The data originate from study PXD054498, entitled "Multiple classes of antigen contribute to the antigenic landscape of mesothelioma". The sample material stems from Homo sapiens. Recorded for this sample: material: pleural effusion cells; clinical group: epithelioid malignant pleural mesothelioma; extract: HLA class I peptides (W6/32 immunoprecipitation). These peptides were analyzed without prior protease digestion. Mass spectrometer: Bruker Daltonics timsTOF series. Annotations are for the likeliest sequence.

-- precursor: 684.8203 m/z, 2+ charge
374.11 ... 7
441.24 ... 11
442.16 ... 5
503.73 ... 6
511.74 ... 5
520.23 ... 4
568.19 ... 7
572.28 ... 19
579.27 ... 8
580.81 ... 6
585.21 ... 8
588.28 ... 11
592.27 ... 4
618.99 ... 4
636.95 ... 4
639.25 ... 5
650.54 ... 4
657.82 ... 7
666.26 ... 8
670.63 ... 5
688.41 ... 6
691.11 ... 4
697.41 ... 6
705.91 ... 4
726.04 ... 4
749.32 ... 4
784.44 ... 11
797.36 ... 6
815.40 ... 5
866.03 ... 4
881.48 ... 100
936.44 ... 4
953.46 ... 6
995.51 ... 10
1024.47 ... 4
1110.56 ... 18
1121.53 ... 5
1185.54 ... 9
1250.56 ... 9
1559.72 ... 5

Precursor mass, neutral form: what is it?
(m/z − 1.00728) × 2 = 1367.626 Da.

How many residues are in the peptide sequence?
Length: 11 residues.

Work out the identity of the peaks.
572.28 -> y4, 784.44 -> y6 +VI, 881.48 -> y7 +P, 441.24 -> y7^2, 995.51 -> y8 +N, 1110.56 -> y9 +D, 374.11 -> b3 +EED, 585.21 -> b5 +NP, 797.36 -> b7 +VI, 953.46 -> b8 +R, 568.19 -> b5-NH3, 666.26 -> b6-H2O, 936.44 -> b8-NH3, 511.74 -> b9-H2O^2, 1185.54 -> b10-H2O

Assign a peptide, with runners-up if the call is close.
EEDNPVIRSYF [99%]

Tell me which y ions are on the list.
y4, y6, y7, y8 and y9.

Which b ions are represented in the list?
b3, b5, b7 and b8.